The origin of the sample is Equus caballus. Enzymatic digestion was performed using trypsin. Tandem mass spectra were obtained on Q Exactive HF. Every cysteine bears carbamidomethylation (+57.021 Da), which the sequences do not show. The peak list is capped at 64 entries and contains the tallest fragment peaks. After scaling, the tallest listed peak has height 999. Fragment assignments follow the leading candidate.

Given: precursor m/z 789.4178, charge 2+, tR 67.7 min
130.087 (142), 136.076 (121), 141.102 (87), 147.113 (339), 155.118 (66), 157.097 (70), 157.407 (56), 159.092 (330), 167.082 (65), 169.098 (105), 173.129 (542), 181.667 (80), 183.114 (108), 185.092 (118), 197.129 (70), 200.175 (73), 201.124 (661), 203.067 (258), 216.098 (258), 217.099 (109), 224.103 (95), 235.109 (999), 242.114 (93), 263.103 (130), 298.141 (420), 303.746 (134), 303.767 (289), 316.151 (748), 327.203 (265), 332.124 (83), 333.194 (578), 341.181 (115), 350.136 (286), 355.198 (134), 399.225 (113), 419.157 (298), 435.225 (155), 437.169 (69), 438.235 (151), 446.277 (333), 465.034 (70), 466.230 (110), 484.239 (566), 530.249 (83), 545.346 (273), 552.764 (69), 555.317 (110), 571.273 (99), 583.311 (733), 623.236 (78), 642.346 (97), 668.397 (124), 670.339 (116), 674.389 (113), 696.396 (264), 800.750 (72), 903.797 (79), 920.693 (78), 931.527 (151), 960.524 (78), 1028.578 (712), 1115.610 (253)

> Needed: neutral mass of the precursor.
Subtract 1.00728 from the m/z and multiply the result by 2: 1576.821 Da.

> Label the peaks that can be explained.
* 147.113 = y1
* 333.194 = y2
* 446.277 = y3
* 545.346 = y4
* 674.389 = y5
* 931.527 = y8
* 1028.578 = y9
* 1115.610 = y10
* 201.124 = b2
* 316.151 = b3
* 130.087 = y1-NH3
* 183.114 = b2-H2O
* 298.141 = b3-H2O
* 173.129 = a2
* 157.097 = SP-CO internal
* 167.082 = SP-H2O internal
* 185.092 = SP internal
* 203.067 = SD internal
* 217.099 = FS-H2O internal
* 224.103 = PSG-H2O internal
* 235.109 = FS internal
* 242.114 = PSG internal
* 263.103 = DF internal
* 332.124 = SDF-H2O internal
* 350.136 = SDF internal
* 355.198 = PSGL internal
* 399.225 = GLEV internal
* 437.169 = SDFS internal
* 484.239 = PSGLE internal
* 583.311 = PSGLEV internal
* 159.092 = W immonium

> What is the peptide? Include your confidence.
ISDFSPSGLEVIWK
Match confidence: 99%
Alternatives: none close

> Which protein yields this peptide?
Immmunoglobulin lambda light chain variable region (IGL, A0A0A1E6N5), residues 161 to 174; the same sequence is also encoded elsewhere (other genes: 7).

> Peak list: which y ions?
y1, y2, y3, y4, y5, y8, y9 and y10.

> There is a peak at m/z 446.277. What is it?
m/z 446.277 represents y3, namely the last 3 residues (IWK), charge 1+.